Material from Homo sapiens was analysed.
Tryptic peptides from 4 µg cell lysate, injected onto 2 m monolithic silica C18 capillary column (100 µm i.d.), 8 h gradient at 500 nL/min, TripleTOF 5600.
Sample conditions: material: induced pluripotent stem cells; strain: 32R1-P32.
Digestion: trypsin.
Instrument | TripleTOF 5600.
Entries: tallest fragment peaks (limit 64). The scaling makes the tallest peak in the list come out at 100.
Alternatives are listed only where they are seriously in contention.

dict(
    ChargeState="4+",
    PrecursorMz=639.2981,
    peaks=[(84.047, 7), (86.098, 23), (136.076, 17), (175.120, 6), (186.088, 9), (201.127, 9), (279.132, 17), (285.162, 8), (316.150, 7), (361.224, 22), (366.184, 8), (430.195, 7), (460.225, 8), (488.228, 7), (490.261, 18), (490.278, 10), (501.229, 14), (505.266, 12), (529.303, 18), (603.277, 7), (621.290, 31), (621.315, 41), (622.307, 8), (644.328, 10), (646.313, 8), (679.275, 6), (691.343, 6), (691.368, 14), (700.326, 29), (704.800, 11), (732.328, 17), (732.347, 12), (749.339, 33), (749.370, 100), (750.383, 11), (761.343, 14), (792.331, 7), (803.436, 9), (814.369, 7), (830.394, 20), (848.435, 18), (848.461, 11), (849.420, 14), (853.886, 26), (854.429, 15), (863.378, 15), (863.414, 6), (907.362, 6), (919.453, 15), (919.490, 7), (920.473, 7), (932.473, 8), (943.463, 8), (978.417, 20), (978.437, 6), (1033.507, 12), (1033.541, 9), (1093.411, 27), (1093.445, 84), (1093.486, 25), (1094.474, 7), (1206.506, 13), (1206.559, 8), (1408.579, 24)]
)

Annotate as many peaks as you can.
175.120 (y1), 361.224 (y3), 490.261 (y4), 621.290 (y5), 749.370 (y6), 848.435 (y7), 919.453 (y8), 1033.507 (y9), 700.326 (b6), 863.378 (b7), 978.417 (b8), 1093.445 (b9), 1206.506 (b10), 1408.579 (b12), 704.800 (b12²⁺), 761.343 (b13²⁺), 853.886 (b15²⁺), 732.328 (y6-NH3), 366.184 (y6-H2O²⁺), 622.307 (y11-H2O²⁺), 186.088 (NA internal), 316.150 (DLS internal), 430.195 (SDLN internal), 86.098 (Imm-L/I), 136.076 (Imm-Y)

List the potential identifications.
DALRDEYDDLSDLNAVQMESVR
Assignment confidence: very strong

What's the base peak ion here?
mz=749.370; ion=y6; description=the last 6 residues (QMESVR), charge 1+

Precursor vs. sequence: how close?
From the calculated m/z, 639.2986, an error of -0.8 ppm follows.